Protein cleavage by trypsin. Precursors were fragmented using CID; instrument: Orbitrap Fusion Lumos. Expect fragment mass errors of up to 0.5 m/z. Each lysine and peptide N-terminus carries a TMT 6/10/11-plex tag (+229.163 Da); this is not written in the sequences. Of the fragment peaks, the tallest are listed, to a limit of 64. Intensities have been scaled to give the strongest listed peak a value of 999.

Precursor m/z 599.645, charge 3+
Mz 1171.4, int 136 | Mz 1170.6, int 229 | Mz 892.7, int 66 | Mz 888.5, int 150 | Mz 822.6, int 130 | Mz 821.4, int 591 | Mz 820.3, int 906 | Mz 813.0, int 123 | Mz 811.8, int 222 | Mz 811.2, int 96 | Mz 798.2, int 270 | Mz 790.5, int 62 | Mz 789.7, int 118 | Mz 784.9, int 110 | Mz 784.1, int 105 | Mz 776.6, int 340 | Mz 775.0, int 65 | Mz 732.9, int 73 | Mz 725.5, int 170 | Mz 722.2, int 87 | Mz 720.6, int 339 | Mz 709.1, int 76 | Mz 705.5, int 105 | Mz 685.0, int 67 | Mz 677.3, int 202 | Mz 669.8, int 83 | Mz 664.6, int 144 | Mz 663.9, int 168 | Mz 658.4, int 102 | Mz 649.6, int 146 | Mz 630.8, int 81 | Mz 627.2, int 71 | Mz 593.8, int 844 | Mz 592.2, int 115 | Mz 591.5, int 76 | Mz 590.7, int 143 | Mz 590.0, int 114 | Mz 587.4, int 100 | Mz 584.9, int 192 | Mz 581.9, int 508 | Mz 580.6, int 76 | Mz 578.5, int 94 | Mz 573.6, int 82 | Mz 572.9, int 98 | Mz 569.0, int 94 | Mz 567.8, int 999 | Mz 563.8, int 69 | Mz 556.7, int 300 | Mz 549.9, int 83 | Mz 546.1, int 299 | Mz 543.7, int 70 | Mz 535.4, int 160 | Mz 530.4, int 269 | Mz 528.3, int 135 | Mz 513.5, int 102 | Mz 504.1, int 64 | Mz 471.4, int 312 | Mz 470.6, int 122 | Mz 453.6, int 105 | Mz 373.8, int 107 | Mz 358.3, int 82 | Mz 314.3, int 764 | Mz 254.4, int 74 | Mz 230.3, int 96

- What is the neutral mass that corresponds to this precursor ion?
  A neutral mass of 1795.913 Da follows from (m/z − 1.00728) × 3.

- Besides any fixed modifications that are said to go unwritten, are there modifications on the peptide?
  No modifications to list.

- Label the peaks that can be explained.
  m/z 471.4: y4
m/z 627.2: y5 +R
m/z 314.3: y5++
m/z 453.6: y7++ +YD
m/z 669.8: y11++
m/z 720.6: y12++ +T
m/z 358.3: b1 +Q
m/z 530.4: b3 +TA
m/z 677.3: b4 +F
m/z 892.7: b6 +SQ
m/z 528.3: b7++ +Y
m/z 1170.6: b8 +D
m/z 663.9: b9++ +R
m/z 776.6: b11++ +PQ
m/z 811.8: b12++ +A
m/z 593.8: p-H2O+++
m/z 1171.4: b8 M+1

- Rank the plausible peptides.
  QTAFSQYDRPQAR
Probability: 0.99

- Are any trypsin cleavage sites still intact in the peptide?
  The peptide contains none.